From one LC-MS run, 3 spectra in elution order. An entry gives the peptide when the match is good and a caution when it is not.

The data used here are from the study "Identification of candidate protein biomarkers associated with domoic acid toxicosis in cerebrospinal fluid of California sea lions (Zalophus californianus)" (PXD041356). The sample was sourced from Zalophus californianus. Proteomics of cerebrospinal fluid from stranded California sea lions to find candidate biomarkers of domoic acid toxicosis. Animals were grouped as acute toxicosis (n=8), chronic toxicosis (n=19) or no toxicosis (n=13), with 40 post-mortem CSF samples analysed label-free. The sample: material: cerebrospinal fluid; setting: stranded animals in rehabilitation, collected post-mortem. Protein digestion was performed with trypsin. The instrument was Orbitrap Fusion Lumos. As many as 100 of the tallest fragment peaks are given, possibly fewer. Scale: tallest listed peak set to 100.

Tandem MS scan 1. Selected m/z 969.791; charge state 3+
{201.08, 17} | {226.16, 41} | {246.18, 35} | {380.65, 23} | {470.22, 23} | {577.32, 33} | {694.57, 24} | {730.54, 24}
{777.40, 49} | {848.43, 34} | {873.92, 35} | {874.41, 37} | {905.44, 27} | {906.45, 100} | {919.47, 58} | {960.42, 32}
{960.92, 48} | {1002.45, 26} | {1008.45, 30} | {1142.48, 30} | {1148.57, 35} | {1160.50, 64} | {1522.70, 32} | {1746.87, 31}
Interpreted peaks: y2 +VK at 246.18; y5 +TTE at 577.32; y7 +AE at 777.40; y8 +A at 848.43; y9 +A at 919.47; y11 +TQ at 1148.57; y16²⁺ at 873.92; b12 at 1160.50; b12-H2O at 1142.48; int(AE) at 201.08; int(PK) at 226.16; int(PKEN(deam)) at 470.22
Best match: KAEGAGTEEEGTPKEN(deam)ETQAAAETTEVK via the M+1 peak 0.80; alternatively KAEGAGTEEEGTPKENETQAAAETTEVK via the M+2 peak 0.10
Either deamidation, or the instrument picked a heavier isotope.

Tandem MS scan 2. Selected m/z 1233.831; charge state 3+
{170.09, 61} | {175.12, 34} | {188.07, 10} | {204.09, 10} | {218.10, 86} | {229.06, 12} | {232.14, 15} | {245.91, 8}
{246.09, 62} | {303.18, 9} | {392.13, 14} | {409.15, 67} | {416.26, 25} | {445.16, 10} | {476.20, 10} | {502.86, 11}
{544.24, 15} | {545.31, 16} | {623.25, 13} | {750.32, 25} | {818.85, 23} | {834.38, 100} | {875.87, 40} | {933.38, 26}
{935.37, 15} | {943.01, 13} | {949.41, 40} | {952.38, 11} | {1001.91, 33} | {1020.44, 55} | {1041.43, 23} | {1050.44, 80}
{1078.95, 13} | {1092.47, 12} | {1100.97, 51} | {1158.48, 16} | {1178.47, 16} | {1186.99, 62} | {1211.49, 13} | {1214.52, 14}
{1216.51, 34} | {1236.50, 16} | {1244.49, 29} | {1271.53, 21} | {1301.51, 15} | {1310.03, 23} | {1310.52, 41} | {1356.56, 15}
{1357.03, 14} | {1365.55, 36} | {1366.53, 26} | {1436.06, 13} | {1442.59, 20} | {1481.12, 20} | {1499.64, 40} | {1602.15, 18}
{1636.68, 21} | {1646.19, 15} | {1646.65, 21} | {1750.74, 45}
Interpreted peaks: y1 +R at 175.12; y2 +Q at 303.18; y3 +L at 416.26; y4 +E at 545.31; y6 +C(cam)E at 834.38; y7 +D at 949.41; y8 +A at 1020.44; y10 +GH at 1214.52; y11 +G at 1271.53; y14 +GGG at 1442.59; y15 +G at 1499.64; y15²⁺ at 750.32; y16 +H at 1636.68; y16²⁺ at 818.85; y18 +GG at 1750.74; y18²⁺ at 875.87; y19²⁺ +D at 933.38; y20²⁺ +H at 1001.91; y21²⁺ +P at 1050.44; y22²⁺ +T at 1100.97; y23²⁺ +D at 1158.48; y24²⁺ +G at 1186.99; y25²⁺ +N(deam) at 1244.49; y26²⁺ +M at 1310.03; y32²⁺ at 1602.15; b2 +NM at 246.09; b3 +Y at 409.15; b9 at 952.38; b11 +QM at 1211.49; y21-H2O²⁺ at 1041.43; y22-NH3²⁺ at 1092.47; y24-NH3²⁺ at 1178.47; y26-NH3²⁺ at 1301.51; y27-NH3²⁺ at 1365.55; b2-NH3 at 229.06; b3-NH3 at 392.13; b9-NH3 at 935.37; b13-NH3 at 1366.53; a2 at 218.10; y26²⁺ iso1 at 1310.52
Best match: NMYSGGENVQMN(deam)GDTPHDGGHGGGGGGHADC(cam)EELQR via the M+1 peak 0.90
Calculated mass: 3697.4601 Da; Matched intensity: 80%; Backbone bonds with an ion: 25 of 35

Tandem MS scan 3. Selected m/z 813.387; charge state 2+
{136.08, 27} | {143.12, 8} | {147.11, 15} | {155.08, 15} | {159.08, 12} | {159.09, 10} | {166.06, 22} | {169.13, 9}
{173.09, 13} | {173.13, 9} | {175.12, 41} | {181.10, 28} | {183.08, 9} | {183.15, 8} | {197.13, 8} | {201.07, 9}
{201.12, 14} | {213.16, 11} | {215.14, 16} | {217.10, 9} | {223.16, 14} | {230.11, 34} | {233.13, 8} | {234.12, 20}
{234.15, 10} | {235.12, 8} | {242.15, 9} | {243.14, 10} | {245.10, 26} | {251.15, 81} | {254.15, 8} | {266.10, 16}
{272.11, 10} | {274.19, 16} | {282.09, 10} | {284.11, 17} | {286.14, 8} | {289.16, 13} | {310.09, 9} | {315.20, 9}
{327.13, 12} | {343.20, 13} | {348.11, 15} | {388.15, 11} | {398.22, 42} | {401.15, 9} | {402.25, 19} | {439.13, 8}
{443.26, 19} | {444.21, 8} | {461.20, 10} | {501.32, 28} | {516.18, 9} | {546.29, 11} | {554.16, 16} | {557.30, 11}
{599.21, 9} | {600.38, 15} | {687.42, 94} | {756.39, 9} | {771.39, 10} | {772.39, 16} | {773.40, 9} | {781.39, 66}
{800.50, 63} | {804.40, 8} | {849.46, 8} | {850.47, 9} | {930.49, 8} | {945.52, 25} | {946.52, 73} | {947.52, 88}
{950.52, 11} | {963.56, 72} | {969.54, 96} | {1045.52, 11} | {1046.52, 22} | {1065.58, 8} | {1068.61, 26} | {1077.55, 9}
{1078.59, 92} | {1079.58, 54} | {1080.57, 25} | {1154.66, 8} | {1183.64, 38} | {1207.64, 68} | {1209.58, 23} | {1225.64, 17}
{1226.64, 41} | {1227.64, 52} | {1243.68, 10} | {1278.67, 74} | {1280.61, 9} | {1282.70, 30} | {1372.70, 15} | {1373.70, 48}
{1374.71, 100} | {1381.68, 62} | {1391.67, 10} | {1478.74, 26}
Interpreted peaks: y1 +R at 175.12; y2 +N at 289.16; y3 +L at 402.25; y4 +V at 501.32; y5 +V at 600.38; y6 +S at 687.42; y7 +L at 800.50; y8 +Y at 963.56; y9 +D at 1078.59; y10 +E at 1207.64; y11 +A at 1278.67; y12 +C at 1381.68; y13 +P at 1478.74; b2 +M(ox)P at 245.10; b3 +C at 348.11; b2-CH4SO at 181.10; b3-CH4SO at 284.11; b6-CH4SO at 599.21; a2 at 217.10; precursor-CH4SO²⁺ at 781.39; int(PCA) at 272.11; int(PCAE) at 401.15; int(PCAED) at 516.18; immonium Y at 136.08
Best match: M(ox)PCAEDYLSVVLNR 0.95
Calculated mass: 1624.7589 Da; Matched intensity: 37%; Backbone bonds with an ion: 13 of 13